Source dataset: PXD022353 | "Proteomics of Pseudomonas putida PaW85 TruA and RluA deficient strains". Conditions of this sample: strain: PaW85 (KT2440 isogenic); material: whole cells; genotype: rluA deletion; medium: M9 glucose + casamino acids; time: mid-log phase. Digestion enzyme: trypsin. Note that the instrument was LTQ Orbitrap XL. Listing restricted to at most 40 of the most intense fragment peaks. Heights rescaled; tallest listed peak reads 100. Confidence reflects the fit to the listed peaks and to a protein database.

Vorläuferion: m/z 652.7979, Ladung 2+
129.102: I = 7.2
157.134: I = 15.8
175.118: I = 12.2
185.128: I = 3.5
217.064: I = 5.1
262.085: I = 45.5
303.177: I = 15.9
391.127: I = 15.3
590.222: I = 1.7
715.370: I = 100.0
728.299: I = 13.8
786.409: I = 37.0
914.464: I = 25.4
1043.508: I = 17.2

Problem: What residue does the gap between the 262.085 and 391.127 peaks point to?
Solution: Observed difference: 129.042. Matching residue: glutamate (E). Residue mass: 129.043.

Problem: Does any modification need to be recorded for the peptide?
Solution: Yes, the peptide carries oxidation on M1.

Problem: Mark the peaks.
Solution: y1 +R 175.12, y2 +Q 303.18, y6 715.37, y7 +A 786.41, y8 +Q 914.46, y9 +E 1043.51, b2 +M[+15.9949]N 262.09, b3 +E 391.13, b5 +QA 590.22

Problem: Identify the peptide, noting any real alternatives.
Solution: M[+15.9949]NEQAPSVEQR, confident